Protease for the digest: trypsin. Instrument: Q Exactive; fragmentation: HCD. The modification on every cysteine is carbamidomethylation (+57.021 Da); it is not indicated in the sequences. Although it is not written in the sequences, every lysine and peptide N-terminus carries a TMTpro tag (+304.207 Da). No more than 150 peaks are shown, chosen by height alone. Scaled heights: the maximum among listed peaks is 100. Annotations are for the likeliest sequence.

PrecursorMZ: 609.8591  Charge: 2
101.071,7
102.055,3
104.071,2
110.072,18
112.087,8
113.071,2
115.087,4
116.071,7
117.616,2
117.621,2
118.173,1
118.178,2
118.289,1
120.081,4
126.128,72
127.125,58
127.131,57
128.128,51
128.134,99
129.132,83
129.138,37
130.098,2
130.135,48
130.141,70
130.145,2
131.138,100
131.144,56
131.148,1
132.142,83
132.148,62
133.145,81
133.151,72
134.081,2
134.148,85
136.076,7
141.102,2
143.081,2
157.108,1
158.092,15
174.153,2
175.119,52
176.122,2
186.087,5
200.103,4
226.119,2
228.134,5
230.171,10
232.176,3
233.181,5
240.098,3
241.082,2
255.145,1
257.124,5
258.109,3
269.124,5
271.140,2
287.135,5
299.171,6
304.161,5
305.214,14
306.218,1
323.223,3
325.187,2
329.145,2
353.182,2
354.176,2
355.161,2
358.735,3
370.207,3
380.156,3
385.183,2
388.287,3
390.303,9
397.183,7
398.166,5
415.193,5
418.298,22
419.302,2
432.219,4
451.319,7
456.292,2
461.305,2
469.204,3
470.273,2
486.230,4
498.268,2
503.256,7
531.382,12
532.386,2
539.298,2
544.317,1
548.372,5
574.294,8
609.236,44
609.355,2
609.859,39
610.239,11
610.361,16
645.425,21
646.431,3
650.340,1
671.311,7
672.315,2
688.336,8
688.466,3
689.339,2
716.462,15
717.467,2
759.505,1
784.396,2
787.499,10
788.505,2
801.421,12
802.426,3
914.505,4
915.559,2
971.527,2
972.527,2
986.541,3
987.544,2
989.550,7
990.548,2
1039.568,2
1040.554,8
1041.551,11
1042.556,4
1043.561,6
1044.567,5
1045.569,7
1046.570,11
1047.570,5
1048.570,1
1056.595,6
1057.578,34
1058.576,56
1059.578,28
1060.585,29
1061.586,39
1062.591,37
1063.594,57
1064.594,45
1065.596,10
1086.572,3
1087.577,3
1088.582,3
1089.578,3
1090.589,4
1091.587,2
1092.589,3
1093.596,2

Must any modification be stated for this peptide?
No modification to report.

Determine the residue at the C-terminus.
R, that is, arginine.

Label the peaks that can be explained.
mz,ion
101.071,immonium Q
102.055,immonium E
112.087,immonium R-NH3
126.128,reporter
127.125,reporter
127.131,reporter
128.128,reporter
128.134,reporter
129.132,reporter
129.138,reporter
130.135,reporter
130.141,reporter
130.145,reporter
131.138,reporter
131.144,reporter
131.148,reporter
132.142,reporter
132.148,reporter
133.145,reporter
133.151,reporter
134.148,reporter
157.108,y1-H2O
158.092,y1-NH3
175.119,y1
176.122,y1 iso1
257.124,NAA internal
271.140,AAQ internal
287.135,y2-NH3
299.171,LNA internal
304.161,y2
305.214,whole tag
306.218,whole tag iso1
329.145,AQE internal
370.207,LNAA internal
385.183,NAAQ internal
390.303,a1
415.193,y3-NH3
418.298,b1
419.302,b1 iso1
432.219,y3
486.230,y4-NH3
503.256,y4
531.382,b2
532.386,b2 iso1
574.294,y5
609.859,prec(2+)
610.361,prec(2+) iso1
645.425,b3
646.431,b3 iso1
671.311,y6-NH3
672.315,y6-NH3 iso1
688.336,y6
688.466,a4
689.339,y6 iso1
716.462,b4
717.467,b4 iso1
759.505,a5
784.396,y7-NH3
787.499,b5
788.505,b5 iso1
801.421,y7
802.426,y7 iso1
915.559,b6

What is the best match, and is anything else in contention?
{"LLNAAQER": "confident, 99%"}

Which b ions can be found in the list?
b1, b2, b3, b4, b5 and b6.

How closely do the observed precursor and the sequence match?
Using the theoretical m/z of 609.8599, one obtains an error of -1.3 ppm.

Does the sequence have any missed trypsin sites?
No site was missed.

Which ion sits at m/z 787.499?
The peak at m/z 787.499 belongs to b5, i.e. the first 5 residues (LLNAA), charge 1+.